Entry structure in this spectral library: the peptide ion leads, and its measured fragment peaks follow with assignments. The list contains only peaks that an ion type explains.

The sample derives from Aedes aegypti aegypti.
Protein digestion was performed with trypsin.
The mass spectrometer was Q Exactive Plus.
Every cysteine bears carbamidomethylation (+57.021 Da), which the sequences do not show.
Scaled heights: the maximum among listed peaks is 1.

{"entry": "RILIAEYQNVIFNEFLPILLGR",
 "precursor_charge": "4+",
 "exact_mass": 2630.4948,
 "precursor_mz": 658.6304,
 "mz_array": [102.055, 120.081, 136.075, 175.119, 183.149, 186.123, 211.144, 214.118, 226.082, 232.140, 244.092, 262.118, 292.128, 324.227, 334.725, 345.224, 375.202, 383.276, 391.160, 458.307, 496.360, 504.244, 551.305, 567.397, 571.391, 600.839, 668.444, 696.439, 781.527, 852.457, 859.501, 928.597, 987.560, 1057.637, 1101.603, 1171.679, 1172.680, 1200.671, 1313.756],
 "intensity_array": [0.05, 0.44, 0.24, 0.04, 0.15, 0.04, 0.09, 0.04, 0.04, 0.05, 0.08, 0.08, 0.05, 0.05, 0.26, 0.08, 0.03, 0.03, 0.14, 0.23, 0.10, 0.05, 0.09, 0.09, 0.10, 0.14, 1.00, 0.32, 0.11, 0.09, 0.10, 0.07, 0.08, 0.03, 0.10, 0.04, 0.06, 0.10, 0.08],
 "annotation": ["immonium E", "immonium F", "immonium Y", "y1", "internal LP-28", "internal NV-28", "internal LP", "internal NV", "internal NE-18", "y2", "internal NE", "internal FN", "internal YQ", "internal LPI", "y6(2+)", "y3", "internal IFN", "b3", "internal FNE", "y4", "b4", "internal IFNE", "b9(2+)", "b5", "y5", "b10(2+)", "y6", "b6", "y7", "b14(2+)", "b7", "y8", "b8", "y9", "b9", "y10", "a10", "b10", "b11"]}
P(correct): 99%